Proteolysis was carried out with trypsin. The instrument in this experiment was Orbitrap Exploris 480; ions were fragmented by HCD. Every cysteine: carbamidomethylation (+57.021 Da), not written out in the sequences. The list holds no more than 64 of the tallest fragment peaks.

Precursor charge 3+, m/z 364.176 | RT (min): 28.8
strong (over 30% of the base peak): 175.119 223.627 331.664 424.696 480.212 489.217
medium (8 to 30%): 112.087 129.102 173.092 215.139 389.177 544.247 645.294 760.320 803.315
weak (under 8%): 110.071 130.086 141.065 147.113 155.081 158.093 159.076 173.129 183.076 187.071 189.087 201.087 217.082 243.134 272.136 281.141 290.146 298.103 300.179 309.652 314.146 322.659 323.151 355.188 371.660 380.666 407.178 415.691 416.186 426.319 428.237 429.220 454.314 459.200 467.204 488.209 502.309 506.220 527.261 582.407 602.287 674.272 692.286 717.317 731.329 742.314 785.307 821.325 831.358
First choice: IEADTDRDR [secure]
Mods: none
Elemental formula: C42H71N15O19
Calculated mass: 1089.5051 Da
Matched intensity: 80%
Cleavages seen: 8 of 8
Observed mass: 1089.506 Da
Identified fragments:
* 175.119 = y1
* 290.146 = y2
* 223.627 = y3 2+
* 281.141 = y4 2+
* 331.664 = y5 2+
* 389.177 = y6 2+
* 424.696 = y7 2+
* 489.217 = y8 2+
* 243.134 = b2
* 158.093 = y1-NH3
* 272.136 = y2-H2O
* 428.237 = y3-H2O
* 429.220 = y3-NH3
* 544.247 = y4-NH3
* 645.294 = y5-NH3
* 322.659 = y5-H2O 2+
* 323.151 = y5-NH3 2+
* 760.320 = y6-NH3
* 380.666 = y6-NH3 2+
* 831.358 = y7-NH3
* 415.691 = y7-H2O 2+
* 416.186 = y7-NH3 2+
* 480.212 = y8-H2O 2+
* 215.139 = a2
* 159.076 = AD-CO internal
* 173.092 = EA-CO internal
* 183.076 = EA-H2O internal
* 187.071 = AD internal
* 189.087 = DT-CO internal
* 201.087 = EA internal
* 217.082 = DT internal
* 488.209 = DTDR internal
* 112.087 = imm. R-NH3